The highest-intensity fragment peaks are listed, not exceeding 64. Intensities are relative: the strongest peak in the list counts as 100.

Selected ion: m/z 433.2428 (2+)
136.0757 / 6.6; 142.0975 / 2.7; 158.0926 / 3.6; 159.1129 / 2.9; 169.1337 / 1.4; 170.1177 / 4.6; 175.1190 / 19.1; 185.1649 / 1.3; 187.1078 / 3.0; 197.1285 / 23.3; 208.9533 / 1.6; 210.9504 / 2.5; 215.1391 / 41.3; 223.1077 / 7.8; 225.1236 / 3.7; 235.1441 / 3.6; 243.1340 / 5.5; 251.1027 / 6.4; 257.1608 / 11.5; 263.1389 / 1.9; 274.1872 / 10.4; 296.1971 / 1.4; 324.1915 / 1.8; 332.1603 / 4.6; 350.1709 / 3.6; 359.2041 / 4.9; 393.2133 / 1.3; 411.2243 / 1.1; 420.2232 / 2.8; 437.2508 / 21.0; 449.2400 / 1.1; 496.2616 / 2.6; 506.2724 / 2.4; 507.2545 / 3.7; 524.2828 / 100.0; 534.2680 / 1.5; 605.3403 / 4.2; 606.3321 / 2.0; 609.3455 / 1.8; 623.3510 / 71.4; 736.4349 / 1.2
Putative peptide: EIVSYVR
How sure: near certain, 99%
Modified residues: none
Explained intensity: 87%
Backbone bonds with an ion: 6 of 6
Precursor neutral mass: 864.471 Da
Stretches of unproven order: none
Explained peaks: y1 +R = 175.1190, y2 +V = 274.1872, y3 +Y = 437.2508, y4 +S = 524.2828, y5 +V = 623.3510, y6 +I = 736.4349, b2 +EI = 243.1340, y1-NH3 = 158.0926, y2-NH3 = 257.1608, y3-NH3 = 420.2232, y4-H2O = 506.2724, y4-NH3 = 507.2545, y5-H2O = 605.3403, b2-H2O = 225.1236, b3-H2O = 324.1915, b4-H2O = 411.2243, a2 = 215.1391, internal VS-CO = 159.1129, internal VS = 187.1078, internal SY-CO = 223.1077, internal YV-CO = 235.1441, internal SY = 251.1027, internal YV = 263.1389, internal VSY-H2O = 332.1603, internal VSY = 350.1709, internal VSYV = 449.2400, immonium Y = 136.0757

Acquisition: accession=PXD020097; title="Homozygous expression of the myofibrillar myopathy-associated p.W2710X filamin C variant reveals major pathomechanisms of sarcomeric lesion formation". The sample was sourced from Mus musculus. Sample conditions: material: soleus muscle fiber sarcoplasm, laser-microdissected; extract: tryptic digest. Digest: trypsin. Data were collected on Q Exactive.